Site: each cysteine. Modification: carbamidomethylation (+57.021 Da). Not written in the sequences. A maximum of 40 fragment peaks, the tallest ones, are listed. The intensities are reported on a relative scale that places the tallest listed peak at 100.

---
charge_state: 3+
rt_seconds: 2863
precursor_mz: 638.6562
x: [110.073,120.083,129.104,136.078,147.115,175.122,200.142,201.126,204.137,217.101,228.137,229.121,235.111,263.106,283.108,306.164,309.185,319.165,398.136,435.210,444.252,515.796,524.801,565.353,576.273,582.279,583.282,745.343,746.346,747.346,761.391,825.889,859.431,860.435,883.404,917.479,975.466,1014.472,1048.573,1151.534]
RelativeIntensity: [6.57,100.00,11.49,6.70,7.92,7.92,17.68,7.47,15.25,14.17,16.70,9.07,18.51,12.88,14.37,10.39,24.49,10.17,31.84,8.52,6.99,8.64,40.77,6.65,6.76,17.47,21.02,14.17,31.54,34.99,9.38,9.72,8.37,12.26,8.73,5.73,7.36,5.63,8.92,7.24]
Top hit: NLANYITM[Oxidation]DTSELKER [60%] or something else [40%]
Fragment assignments:
- 175.122: y1
- 228.137: b2
- 576.273: b5
- 200.142: a2
- 136.078: Y immonium

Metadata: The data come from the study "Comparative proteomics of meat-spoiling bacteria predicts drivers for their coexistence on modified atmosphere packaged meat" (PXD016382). Peptides were produced with trypsin as the protease. The measurements used Q Exactive HF-X as the mass spectrometer and HCD for fragmentation.